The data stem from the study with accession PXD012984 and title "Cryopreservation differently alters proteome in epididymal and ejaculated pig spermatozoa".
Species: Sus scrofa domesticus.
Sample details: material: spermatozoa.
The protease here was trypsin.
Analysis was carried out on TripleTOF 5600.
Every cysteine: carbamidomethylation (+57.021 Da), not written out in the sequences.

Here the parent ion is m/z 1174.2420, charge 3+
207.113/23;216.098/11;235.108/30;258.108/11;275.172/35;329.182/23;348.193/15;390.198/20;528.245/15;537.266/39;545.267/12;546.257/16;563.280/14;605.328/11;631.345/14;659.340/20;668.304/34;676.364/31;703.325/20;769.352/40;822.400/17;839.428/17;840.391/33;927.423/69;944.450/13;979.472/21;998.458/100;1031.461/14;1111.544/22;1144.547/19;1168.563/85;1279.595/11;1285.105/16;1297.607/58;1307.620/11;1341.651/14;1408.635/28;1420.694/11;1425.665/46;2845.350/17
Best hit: AYLTNLYLSADSDKVQEAIQEGIASATMFDGAK - 99%
Molecular formula: C154H242N38O54S
Monoisotopic mass: 3519.7079 Da
Mass error: -1.1 ppm
Bond coverage: 18 of 32
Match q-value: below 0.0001
Observed mass: 3519.704 Da
Order not shown by the fragments: A1-Y2, T4-N5, S9-I19, G31-K33
Marked peaks:
207.113/23 (a2+);216.098/11 (TN internal);235.108/30 (b2+);258.108/11 (QE internal);275.172/35 (y3+);329.182/23 (LTN internal);348.193/15 (b3+);390.198/20 (y4+);528.245/15 (unassigned);537.266/39 (y5+);545.267/12 (b5-H2O+);546.257/16 (b5-NH3+);563.280/14 (b5+);605.328/11 (unassigned);631.345/14 (unassigned);659.340/20 (b6-NH3+);668.304/34 (y6+);676.364/31 (b6+);703.325/20 (unassigned);769.352/40 (y7+);822.400/17 (b7-NH3+);839.428/17 (b7+);840.391/33 (y8+);927.423/69 (y9+);944.450/13 (unassigned);979.472/21 (unassigned);998.458/100 (y10+);1031.461/14 (unassigned);1111.544/22 (y11+);1144.547/19 (unassigned);1168.563/85 (y12+);1279.595/11 (y13-H2O+);1285.105/16 (y25++);1297.607/58 (y13+);1307.620/11 (unassigned);1341.651/14 (y26++);1408.635/28 (y14-NH3+);1420.694/11 (unassigned);1425.665/46 (y14+);2845.350/17 (y27+)